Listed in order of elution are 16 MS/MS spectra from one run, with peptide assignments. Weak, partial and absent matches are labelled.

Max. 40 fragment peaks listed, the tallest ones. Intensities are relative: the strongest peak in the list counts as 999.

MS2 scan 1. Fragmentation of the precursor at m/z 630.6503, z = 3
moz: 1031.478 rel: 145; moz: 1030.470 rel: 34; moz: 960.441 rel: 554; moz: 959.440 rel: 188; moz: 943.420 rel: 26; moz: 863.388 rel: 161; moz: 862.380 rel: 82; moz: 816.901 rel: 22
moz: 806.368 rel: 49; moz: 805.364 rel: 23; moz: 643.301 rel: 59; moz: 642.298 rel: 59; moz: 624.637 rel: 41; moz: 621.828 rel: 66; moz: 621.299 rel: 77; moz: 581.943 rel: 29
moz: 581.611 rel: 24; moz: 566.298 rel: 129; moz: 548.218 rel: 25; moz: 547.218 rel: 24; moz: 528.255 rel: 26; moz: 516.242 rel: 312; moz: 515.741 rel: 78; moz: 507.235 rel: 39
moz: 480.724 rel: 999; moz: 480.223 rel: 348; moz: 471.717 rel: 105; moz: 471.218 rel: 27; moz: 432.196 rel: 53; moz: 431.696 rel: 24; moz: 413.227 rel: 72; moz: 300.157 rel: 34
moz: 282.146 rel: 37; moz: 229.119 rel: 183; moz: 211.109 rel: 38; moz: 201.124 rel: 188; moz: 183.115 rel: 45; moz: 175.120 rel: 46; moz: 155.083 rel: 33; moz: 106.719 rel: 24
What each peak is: y1 at 175.120; precursor-18^3 at 624.637; y15^2 at 816.901
Best candidate: KETQQEAARDETGASIR (0.50); something else (0.50)
Looks chimeric with: EVAPGYNDHTR [z=2] - b2 at 229.119; b3 at 300.157; y3 at 413.227; y4 at 528.255; y5 at 642.298; y6 at 805.364; y7 at 862.380; y8 at 959.440; y9 at 1030.470

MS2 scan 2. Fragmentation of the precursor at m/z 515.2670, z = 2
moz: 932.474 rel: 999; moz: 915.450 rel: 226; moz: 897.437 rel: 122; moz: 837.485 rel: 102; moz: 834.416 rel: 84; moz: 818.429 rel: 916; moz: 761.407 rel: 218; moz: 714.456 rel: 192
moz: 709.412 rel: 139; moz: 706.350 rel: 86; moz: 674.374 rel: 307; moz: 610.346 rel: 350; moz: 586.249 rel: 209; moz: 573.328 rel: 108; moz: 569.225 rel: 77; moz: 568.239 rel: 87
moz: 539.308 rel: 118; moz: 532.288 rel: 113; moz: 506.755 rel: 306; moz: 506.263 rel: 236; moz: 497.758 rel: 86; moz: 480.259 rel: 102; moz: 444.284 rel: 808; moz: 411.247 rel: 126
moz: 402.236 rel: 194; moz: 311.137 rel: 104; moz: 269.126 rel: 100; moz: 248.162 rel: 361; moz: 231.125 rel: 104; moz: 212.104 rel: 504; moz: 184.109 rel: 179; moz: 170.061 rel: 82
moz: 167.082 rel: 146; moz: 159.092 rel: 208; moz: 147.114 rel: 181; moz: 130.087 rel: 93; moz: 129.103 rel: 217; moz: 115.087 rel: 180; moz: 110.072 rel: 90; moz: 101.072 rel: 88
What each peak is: no assignments
Best candidate: no reliable match
Part of the spectrum fits: KHVDPEQVAQHVR [z=3] - y3 at 411.247; b4 at 480.259; y4 at 539.308; y5 at 610.346; b6 at 706.350; y6 at 709.412; b7 at 834.416

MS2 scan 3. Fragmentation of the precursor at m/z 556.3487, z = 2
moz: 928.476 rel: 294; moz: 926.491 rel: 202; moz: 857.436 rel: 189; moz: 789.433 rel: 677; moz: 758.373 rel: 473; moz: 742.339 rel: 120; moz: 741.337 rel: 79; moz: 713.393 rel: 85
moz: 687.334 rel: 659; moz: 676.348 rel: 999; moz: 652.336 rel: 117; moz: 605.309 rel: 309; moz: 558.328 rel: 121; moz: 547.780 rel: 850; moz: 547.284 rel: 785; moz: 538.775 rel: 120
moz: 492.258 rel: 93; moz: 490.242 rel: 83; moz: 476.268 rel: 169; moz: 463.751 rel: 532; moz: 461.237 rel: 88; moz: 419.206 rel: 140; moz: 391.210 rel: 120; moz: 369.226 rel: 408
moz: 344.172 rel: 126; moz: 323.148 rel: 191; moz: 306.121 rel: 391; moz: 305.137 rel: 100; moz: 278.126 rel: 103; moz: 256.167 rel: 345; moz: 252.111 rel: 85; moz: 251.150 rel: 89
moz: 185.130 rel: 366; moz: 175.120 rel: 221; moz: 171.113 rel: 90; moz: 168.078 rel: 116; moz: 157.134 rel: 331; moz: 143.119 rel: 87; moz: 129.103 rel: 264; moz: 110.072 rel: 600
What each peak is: y1-18 at 129.103; a2 at 157.134; b2 at 185.130; y5 at 558.328
Best candidate: ALKQIPSNIK (0.35); something else (0.65)
Looks chimeric with: QGHLAEVMAR [z=2] - y1 at 175.120; b3 at 323.148; y4 at 476.268; y5 at 605.309; y6 at 676.348; y7 at 789.433; y8 at 926.491

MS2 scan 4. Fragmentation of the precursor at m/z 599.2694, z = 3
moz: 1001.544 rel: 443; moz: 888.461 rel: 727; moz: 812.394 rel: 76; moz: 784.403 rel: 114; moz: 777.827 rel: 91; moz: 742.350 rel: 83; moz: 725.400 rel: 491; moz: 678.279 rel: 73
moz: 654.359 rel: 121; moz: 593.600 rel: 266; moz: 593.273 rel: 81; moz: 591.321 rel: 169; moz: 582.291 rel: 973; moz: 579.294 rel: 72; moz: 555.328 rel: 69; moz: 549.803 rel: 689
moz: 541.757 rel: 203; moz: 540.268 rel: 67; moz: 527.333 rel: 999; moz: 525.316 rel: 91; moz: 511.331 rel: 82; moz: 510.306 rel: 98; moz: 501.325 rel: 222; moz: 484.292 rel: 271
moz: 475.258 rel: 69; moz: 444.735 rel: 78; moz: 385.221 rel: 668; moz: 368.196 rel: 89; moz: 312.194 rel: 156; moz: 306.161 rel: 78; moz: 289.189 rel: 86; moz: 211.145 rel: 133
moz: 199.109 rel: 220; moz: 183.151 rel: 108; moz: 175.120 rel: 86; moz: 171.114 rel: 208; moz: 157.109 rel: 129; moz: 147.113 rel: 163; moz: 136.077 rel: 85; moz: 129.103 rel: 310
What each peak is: no assignments
Best candidate: none found

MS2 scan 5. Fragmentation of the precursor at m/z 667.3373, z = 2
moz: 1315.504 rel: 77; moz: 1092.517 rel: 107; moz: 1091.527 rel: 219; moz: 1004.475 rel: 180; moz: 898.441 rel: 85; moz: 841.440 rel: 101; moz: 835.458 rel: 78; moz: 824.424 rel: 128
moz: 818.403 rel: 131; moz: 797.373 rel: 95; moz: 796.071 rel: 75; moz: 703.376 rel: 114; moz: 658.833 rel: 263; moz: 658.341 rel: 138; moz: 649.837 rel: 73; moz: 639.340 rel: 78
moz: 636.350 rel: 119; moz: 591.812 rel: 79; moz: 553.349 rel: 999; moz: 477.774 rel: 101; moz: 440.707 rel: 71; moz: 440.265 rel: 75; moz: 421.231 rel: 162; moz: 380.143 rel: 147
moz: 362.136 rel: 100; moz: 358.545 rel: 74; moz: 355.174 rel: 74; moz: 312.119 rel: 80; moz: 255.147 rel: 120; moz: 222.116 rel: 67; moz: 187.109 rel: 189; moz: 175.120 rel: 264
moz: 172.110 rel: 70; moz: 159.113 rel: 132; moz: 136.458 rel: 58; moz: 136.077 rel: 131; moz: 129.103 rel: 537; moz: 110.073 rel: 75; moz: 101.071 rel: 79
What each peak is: y1 at 175.120; y6 at 703.376; y7 at 818.403; y8 at 1004.475; y9 at 1091.527
Best candidate: GGKSWDTAEINR (0.90)
Explained intensity: 16% | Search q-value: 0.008 | Taxon: Acididesulfobacillus acetoxydans

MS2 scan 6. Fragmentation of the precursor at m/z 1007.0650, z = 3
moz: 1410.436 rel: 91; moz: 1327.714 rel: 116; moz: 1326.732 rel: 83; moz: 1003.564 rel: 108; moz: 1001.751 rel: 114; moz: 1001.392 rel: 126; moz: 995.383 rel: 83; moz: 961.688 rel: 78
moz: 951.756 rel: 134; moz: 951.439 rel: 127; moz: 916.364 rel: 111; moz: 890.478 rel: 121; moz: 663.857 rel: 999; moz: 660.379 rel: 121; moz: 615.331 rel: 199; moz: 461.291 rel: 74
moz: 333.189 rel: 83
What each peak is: no assignments
Best candidate: no reliable match

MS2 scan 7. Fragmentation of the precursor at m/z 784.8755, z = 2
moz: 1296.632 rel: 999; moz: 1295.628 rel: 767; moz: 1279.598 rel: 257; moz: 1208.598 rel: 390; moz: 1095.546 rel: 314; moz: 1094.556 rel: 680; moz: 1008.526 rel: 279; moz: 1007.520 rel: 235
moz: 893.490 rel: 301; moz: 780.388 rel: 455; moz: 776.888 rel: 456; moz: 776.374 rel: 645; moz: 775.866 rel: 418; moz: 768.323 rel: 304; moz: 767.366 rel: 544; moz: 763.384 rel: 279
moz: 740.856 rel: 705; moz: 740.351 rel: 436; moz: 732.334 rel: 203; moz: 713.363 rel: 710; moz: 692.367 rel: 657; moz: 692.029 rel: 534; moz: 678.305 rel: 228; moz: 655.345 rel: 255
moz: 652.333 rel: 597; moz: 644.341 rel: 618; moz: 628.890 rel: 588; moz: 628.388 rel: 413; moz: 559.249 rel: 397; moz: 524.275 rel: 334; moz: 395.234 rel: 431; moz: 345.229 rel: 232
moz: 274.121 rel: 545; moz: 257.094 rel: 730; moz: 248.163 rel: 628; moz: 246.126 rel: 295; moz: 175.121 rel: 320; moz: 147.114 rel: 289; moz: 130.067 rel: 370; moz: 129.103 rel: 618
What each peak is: no assignments
Best candidate: unassigned

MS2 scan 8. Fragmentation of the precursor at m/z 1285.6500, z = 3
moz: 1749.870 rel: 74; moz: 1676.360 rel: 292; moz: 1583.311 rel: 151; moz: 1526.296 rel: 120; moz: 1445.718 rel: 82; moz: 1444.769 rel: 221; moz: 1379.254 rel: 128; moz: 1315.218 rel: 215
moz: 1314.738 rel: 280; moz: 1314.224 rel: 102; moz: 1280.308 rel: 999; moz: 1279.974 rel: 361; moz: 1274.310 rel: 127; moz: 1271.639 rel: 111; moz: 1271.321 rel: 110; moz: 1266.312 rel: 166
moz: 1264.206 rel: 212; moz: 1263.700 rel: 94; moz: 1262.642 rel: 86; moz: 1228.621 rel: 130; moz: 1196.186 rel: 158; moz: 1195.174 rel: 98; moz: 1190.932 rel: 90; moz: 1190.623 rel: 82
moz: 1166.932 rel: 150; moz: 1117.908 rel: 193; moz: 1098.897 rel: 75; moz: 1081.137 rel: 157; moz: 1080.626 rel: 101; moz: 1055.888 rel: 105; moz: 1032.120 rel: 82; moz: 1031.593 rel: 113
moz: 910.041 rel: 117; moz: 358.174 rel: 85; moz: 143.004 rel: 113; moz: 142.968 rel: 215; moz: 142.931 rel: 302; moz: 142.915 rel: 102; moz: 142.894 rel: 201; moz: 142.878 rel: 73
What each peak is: b4 at 358.174; y19^2 at 1080.626; y19^2 M+1 at 1081.137; y22^2 at 1263.700; y22^2 M+1 at 1264.206; precursor-17^3 at 1279.974; precursor-17^3 M+1 at 1280.308; y23^2 at 1314.224
Best candidate: ATNAFGENYMETHNDVLEK[Acetyl]YGKYGLAKPTPANLR (0.25); ATNAFGENYMETHNDVLEKYGK[Acetyl]YGLAKPTPANLR (0.20); something else (0.55)
The doubt is over which residue is modified.

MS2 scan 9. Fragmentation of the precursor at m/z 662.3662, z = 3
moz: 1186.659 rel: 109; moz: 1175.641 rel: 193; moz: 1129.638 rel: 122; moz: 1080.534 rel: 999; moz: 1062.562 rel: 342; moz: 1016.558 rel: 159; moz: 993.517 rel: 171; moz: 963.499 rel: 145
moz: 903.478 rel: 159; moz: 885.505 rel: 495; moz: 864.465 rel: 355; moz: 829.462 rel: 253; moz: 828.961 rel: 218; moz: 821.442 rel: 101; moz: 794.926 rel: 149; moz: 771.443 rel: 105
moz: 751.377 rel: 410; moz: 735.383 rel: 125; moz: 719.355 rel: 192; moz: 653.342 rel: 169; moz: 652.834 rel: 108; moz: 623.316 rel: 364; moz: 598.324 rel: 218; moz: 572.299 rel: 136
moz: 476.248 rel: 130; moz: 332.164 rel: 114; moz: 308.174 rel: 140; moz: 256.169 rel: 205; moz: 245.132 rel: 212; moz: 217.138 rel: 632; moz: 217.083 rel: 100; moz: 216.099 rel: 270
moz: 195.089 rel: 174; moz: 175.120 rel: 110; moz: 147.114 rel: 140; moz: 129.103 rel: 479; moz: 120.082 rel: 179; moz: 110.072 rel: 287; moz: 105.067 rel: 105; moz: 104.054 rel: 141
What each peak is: y1-18 at 129.103; y1 at 147.114; b2 at 216.099; y14^2 at 771.443; y15^2 at 828.961; y15^2 M+1 at 829.462; y16^2 at 885.505
Best candidate: SQLDQLVREESAVGRLGK (0.60); something else (0.40)
Looks chimeric with: MLSELQFTEAR [z=2] - y1 at 175.120; b2 at 245.132; b3 at 332.164; y4 at 476.248; y5 at 623.316; y6 at 751.377; y7 at 864.465; y9 at 1080.534

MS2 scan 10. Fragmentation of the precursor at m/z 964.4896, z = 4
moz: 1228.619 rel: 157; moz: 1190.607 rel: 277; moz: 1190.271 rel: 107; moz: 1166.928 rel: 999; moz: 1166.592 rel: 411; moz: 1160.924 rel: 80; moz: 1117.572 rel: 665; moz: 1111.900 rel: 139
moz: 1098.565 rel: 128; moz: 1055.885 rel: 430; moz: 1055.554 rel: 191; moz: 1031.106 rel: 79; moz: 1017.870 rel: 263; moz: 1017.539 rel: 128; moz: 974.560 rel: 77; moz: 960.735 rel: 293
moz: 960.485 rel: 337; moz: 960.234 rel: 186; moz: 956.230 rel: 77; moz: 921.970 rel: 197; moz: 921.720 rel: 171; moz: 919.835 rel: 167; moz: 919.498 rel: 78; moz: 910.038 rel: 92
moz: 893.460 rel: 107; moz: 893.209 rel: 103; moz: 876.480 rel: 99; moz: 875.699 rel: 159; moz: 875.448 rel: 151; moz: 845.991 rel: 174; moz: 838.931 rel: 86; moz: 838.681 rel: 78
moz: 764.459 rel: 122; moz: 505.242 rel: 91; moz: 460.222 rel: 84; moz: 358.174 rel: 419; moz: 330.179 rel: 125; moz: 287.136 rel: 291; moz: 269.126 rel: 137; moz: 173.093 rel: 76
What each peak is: b2 at 173.093; b3-18 at 269.126; b3 at 287.136; a4 at 330.179; b4 at 358.174; b5 at 505.242; y14^2 at 764.459; y15^2 at 845.991; y23^3 at 876.480; y16^2 at 910.038; y24^3 at 919.498; y24^3 M+1 at 919.835; precursor-17^4 at 960.234; precursor-17^4 M+1 at 960.485; precursor-17^4 M+2 at 960.735; y17^2 at 974.560; y26^3 at 1017.539; y26^3 M+1 at 1017.870; y18^2 at 1031.106; y27^3 at 1055.554; y27^3 M+1 at 1055.885; y28^3 at 1098.565; y29^3 at 1117.572; y30^3 at 1166.592; y30^3 M+1 at 1166.928; y31^3 at 1190.271; y31^3 M+1 at 1190.607
Best candidate: ATNAFGENYMETHNDVLEKYGK[Acetyl]YGLAKPTPANLR (0.45); ATNAFGENYMETHNDVLEKYGKYGLAK[Acetyl]PTPANLR (0.10); ATNAFGENYMETHNDVLEK[Acetyl]YGKYGLAKPTPANLR (0.05); something else (0.40)
The doubt is over which residue is modified.

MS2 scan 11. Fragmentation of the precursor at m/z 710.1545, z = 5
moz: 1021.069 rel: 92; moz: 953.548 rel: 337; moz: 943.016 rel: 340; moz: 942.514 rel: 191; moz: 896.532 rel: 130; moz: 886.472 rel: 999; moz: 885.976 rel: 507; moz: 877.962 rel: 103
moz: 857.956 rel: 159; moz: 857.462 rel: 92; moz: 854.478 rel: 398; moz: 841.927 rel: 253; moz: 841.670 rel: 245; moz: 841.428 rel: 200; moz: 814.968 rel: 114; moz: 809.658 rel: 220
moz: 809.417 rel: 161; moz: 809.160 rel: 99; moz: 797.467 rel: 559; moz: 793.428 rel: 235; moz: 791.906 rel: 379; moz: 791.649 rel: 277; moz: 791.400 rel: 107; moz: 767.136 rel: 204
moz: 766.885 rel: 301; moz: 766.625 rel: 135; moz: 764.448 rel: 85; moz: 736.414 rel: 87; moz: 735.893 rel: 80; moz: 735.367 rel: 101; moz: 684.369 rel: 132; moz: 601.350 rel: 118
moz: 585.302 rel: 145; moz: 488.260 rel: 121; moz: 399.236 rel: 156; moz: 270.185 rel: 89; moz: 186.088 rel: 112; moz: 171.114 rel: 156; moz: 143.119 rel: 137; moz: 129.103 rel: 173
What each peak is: no assignments
Best candidate: unassigned
Part of the spectrum fits: AVVVKGDGAGVLGQDANNFKVPVINAAGR [z=4] - b2 at 171.114; y5 at 488.260; y8 at 797.467; b10 at 854.478; y9 at 896.532; b11 at 953.548

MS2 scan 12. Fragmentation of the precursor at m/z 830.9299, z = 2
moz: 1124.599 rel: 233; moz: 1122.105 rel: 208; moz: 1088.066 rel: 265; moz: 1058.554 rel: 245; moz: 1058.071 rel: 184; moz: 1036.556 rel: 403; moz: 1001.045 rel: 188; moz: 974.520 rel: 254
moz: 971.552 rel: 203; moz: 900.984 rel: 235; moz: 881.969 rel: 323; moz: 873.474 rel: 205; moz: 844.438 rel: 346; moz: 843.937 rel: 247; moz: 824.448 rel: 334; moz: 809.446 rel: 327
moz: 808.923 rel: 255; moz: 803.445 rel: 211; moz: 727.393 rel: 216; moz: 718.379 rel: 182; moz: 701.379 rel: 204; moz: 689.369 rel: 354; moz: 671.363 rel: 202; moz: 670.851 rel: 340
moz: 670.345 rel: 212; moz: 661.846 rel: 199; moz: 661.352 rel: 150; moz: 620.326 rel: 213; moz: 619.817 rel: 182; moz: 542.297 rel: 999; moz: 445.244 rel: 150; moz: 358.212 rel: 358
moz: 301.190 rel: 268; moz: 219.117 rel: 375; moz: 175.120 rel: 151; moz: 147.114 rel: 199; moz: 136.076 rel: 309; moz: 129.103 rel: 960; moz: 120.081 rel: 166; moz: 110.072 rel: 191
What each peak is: no assignments
Best candidate: unassigned

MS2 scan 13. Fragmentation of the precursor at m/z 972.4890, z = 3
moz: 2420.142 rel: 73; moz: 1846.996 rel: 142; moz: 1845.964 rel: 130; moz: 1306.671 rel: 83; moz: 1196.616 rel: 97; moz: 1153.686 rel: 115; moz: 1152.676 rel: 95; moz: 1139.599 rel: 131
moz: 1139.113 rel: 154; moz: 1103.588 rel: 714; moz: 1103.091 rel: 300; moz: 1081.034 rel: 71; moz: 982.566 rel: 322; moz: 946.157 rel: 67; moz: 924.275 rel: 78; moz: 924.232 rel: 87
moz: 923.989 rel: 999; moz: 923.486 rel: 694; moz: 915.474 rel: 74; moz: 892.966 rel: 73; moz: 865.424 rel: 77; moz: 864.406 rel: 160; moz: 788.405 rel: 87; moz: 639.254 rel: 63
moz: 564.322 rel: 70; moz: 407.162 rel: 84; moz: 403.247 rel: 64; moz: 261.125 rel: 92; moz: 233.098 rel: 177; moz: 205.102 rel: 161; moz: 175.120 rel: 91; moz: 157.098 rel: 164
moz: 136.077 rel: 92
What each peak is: no assignments
Best candidate: no peptide assigned

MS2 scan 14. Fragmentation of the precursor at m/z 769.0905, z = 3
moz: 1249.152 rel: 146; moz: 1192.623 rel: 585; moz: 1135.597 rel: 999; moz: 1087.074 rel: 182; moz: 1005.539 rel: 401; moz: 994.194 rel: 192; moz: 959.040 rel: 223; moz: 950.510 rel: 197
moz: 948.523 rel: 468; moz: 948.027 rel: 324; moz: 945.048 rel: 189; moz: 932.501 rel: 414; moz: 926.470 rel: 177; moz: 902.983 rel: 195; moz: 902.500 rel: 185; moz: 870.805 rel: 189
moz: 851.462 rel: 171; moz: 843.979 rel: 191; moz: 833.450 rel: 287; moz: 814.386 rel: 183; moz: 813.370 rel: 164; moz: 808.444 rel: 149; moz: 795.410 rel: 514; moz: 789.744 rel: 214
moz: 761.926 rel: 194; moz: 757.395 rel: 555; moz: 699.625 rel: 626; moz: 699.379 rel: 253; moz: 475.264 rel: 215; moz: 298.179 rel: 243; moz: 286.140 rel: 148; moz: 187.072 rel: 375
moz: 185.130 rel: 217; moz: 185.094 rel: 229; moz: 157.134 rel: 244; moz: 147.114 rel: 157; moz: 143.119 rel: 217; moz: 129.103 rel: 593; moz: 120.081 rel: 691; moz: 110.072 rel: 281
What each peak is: no assignments
Best candidate: no reliable match

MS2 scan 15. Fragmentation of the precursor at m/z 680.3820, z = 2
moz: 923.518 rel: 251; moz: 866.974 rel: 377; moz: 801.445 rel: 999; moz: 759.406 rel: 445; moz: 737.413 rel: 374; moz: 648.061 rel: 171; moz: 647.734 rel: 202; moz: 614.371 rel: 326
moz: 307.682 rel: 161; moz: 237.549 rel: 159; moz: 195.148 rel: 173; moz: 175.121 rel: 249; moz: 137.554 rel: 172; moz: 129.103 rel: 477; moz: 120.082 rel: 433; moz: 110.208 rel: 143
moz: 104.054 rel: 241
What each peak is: no assignments
Best candidate: unassigned

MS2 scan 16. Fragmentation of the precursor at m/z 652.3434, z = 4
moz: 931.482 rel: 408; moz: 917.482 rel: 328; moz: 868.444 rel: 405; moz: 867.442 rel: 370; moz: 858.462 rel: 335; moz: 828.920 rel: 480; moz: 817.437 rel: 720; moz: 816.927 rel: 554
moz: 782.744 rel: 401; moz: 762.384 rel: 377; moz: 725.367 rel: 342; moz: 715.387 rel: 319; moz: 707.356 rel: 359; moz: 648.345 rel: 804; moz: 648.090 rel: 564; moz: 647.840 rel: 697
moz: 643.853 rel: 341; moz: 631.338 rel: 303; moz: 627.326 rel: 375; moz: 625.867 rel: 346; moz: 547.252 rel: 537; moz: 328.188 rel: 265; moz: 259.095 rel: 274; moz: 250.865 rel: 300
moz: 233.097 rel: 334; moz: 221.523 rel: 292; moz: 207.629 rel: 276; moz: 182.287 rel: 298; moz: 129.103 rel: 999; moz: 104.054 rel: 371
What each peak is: no assignments
Best candidate: no confident match

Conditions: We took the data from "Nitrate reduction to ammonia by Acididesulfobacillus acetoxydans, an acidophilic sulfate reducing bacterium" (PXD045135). Origin (species): Acididesulfobacillus acetoxydans. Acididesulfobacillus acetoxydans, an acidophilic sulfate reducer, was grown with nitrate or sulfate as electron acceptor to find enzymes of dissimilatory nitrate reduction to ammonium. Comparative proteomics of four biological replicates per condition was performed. Sample conditions: strain: DSM 29876; material: cells; medium: anoxic basal medium with glycerol and yeast extract; time: mid-exponential phase; treatment: sulfate as electron acceptor (20 mM sulfate). Proteins were cut into peptides with trypsin. Acquired on Orbitrap Exploris 480 with HCD.